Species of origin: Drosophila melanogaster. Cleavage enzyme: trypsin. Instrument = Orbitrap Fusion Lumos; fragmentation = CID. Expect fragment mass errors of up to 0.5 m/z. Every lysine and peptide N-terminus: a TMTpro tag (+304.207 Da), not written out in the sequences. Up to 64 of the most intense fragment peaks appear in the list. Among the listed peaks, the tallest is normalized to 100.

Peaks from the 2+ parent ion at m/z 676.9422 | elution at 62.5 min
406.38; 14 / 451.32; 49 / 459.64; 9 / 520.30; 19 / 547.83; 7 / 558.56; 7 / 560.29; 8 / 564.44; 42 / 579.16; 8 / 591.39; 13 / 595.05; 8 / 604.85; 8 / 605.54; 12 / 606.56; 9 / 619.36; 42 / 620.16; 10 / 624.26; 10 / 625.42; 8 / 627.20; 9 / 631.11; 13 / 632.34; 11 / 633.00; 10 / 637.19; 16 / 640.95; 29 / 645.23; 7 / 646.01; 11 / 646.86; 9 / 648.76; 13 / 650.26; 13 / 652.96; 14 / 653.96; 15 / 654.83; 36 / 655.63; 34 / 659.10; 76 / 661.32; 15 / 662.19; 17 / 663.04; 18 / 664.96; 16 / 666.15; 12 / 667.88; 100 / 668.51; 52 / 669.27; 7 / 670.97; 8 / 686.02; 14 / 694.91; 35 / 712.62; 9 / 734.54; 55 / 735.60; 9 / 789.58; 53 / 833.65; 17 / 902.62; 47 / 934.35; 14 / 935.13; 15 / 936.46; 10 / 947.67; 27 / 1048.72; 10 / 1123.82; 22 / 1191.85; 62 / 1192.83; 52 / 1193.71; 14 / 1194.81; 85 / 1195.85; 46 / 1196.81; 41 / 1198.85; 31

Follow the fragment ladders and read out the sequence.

The precursor appears at m/z 676.9422 with charge 2+; its neutral mass is 1351.870 Da.

Starting from water plus a proton (19.018), the y series reads from the C-terminus:
y1 451.32: +432.30 = K(+304.21)
y2 564.44: +113.12 = L/I
y4 734.54: +170.10 = a gap that fits A + V, or G + L/I (order open)
y5 833.65: +99.11 = V
y6 947.67: +114.02 = N
The last y ion falls 405.21 short of MH+, which corresponds to T with the terminal +304.21

Reading the b ions from the N-terminus, with a proton (1.007) as the start:
b1 406.38: +405.37 = T with the terminal +304.21
b2 520.30: +113.92 = N
b3 619.36: +99.06 = V
b5 789.58: +170.22 = a gap that fits A + V, or G + L/I (order open)
b6 902.62: +113.04 = L/I
From the last b ion to the whole peptide (MH+ - H2O): 432.25 = K(+304.21)

These singly charged ions give only part of the sequence: TNV[gap 170.22]LK. Mass does not tell L from I, so L stands for either.

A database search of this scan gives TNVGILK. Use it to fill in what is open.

170.22: GI, 170.106 by calculation
The peptide's calculated mass is 1351.868 Da.

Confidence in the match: good, 90%
Ions assigned: 406.38 -> b1 | 451.32 -> y1 | 520.30 -> b2 | 564.44 -> y2 | 591.39 -> a3 | 619.36 -> b3 | 667.88 -> p-H2O²⁺ | 734.54 -> y4 | 735.60 -> y4 M+1 | 789.58 -> b5 | 833.65 -> y5 | 902.62 -> b6 | 947.67 -> y6